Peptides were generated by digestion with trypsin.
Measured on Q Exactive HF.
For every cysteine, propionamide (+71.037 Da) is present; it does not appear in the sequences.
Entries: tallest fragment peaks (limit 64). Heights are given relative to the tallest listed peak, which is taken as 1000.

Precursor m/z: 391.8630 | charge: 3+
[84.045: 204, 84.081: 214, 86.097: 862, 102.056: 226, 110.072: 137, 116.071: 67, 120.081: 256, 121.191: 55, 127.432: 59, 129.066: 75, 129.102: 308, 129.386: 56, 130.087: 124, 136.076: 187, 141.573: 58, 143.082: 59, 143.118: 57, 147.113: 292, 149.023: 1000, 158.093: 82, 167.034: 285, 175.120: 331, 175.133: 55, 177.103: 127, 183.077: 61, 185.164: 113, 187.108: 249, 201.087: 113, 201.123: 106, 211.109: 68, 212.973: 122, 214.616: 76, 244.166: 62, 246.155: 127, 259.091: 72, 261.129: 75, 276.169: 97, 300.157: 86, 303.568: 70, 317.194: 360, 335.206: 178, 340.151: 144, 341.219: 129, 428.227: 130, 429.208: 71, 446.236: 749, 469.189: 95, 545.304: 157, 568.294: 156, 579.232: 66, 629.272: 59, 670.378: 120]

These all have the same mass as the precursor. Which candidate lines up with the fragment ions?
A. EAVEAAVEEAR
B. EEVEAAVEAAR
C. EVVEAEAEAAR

EEVEAAVEAAR, option B. Matching the b and y ions to the spectrum gives 4 for A, 7 for B and 4 for C.

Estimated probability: 99%
Identified fragments:
y4	446.236
y3	317.194
y1	175.120
a1	102.056
imm E-H2O	84.045
y5	545.304
b3-H2O	340.151
y4-H2O	428.227
y2	246.155
b4-H2O	469.189
y6-NH3++	300.157
y1-NH3	158.093
y4-H2O++	214.616
b2	259.091
y4-NH3	429.208
b6	629.272